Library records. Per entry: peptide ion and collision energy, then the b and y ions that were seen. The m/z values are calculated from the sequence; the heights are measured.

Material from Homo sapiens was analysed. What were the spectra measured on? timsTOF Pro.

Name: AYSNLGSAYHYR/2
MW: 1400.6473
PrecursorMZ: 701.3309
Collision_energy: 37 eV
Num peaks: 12
235.108 58 b2
338.182 100 y2
475.241 73 y3
549.267 41 b5
638.305 41 y4
693.320 42 b7
709.342 44 y5
796.374 55 y6
853.395 64 y7
966.479 55 y8
1080.522 39 y9
1167.554 28 y10

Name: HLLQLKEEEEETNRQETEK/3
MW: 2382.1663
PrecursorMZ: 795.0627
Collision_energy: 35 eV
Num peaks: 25
251.150 60 b2
364.234 65 b3
377.203 72 y3
492.293 89 b4
506.246 57 y4
605.377 78 b5
632.294 55 y10 2+
696.815 58 y11 2+
740.370 100 b12 2+
790.405 75 y6
797.391 93 b13 2+
825.858 51 y13 2+
889.906 99 y14 2+
939.471 64 b15 2+
946.448 76 y15 2+
991.557 64 b8
1003.993 93 b16 2+
1005.496 83 y8
1010.477 61 y16 2+
1054.516 52 b17 2+
1067.019 100 y17 2+
1119.038 41 b18 2+
1120.600 51 b9
1123.561 81 y18 2+
1134.539 48 y9

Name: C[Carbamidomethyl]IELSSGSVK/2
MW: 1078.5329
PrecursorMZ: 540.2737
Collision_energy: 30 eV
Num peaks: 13
246.181 41 y2
274.122 38 b2
333.213 34 y3
390.235 38 y4
403.165 7 b3
477.267 67 y5
516.249 55 b4
564.299 89 y6
603.281 22 b5
677.383 100 y7
747.334 32 b7
806.425 94 y8
919.509 58 y9

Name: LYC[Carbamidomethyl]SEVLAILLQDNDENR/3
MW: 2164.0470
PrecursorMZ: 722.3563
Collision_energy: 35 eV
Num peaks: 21
277.155 59 b2
289.162 35 y2
418.204 58 y3
437.185 53 b3
445.684 42 y7 2+
502.226 27 y8 2+
533.231 49 y4
558.768 20 y9 2+
615.310 30 y10 2+
647.274 100 y5
650.828 50 y11 2+
653.260 14 b5
752.328 45 b6
762.301 74 y6
865.412 63 b7
890.360 94 y7
936.450 59 b8
1003.444 36 y8
1049.534 7 b9
1116.528 28 y9
1229.612 12 y10

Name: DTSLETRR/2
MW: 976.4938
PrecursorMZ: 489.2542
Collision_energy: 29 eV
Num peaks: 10
217.082 100 b2
304.114 68 b3
417.198 64 b4
432.268 61 y3
546.241 62 b5
561.310 44 y4
647.288 35 b6
674.394 27 y5
761.426 47 y6
803.389 28 b7

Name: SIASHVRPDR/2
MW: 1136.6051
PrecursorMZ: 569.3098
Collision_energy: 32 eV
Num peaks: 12
272.160 80 b3
387.199 47 y3
496.251 86 b5
543.300 62 y4
595.320 68 b6
642.368 63 y5
751.421 70 b7
779.427 82 y6
848.474 62 b8
866.459 72 y7
937.496 51 y8
963.501 100 b9

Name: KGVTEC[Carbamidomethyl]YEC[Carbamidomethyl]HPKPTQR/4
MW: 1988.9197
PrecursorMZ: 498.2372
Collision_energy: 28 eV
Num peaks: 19
303.178 46 y2
363.716 81 y6 2+
386.240 34 b4
404.225 41 y3
432.246 38 y7 2+
484.213 22 b8 2+
501.278 56 y4
512.261 54 y8 2+
515.282 66 b5
576.783 56 y9 2+
629.373 41 y5
658.314 54 y10 2+
675.313 25 b6
681.284 38 b11 2+
726.426 100 y6
738.330 27 y11 2+
838.376 7 b7
863.485 19 y7
1023.515 34 y8

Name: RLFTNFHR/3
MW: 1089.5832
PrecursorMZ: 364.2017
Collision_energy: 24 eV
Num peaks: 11
270.192 84 b2
287.148 27 y4 2+
312.178 100 y2
417.261 80 b3
459.246 90 y3
518.309 62 b4
573.289 81 y4
632.352 47 b5
674.337 11 y5
779.420 10 b6
821.405 23 y6